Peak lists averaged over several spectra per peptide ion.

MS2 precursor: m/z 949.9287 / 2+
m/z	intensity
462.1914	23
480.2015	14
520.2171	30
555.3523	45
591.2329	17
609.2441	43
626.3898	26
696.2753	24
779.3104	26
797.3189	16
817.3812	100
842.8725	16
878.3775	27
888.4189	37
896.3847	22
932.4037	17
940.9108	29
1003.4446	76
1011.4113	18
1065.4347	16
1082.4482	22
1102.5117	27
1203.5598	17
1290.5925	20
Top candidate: NTTYESTVDAPSIDEEK - confident, 99%
Modified residues: none; Chemical formula: C79H123N19O35; Monoisotopic mass: 1897.8429 Da; Intensity explained: 83%; Bond coverage: 8 of 16; Residues whose order the peaks leave open: N1-Y4, P11-I13, D14-K17
Fragment ions: y(7) 817.3812 | y(9) 1003.4446 | b(5) 609.2441 | y(8) 888.4189 | y(4) 520.2171 | parent-18^2 940.9108 | y(10) 1102.5117 | b(8)-18 878.3775 | b(7)-18 779.3104 | b(6) 696.2753 | b(4)-18 462.1914 | b(10) 1082.4482 | b(8) 896.3847 | y(12) 1290.5925 | b(9) 1011.4113 | y(11) 1203.5598 | b(5)-18 591.2329 | b(7) 797.3189 | b(4) 480.2015

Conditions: Species sampled: Zea mays. How were the ions fragmented? By CID.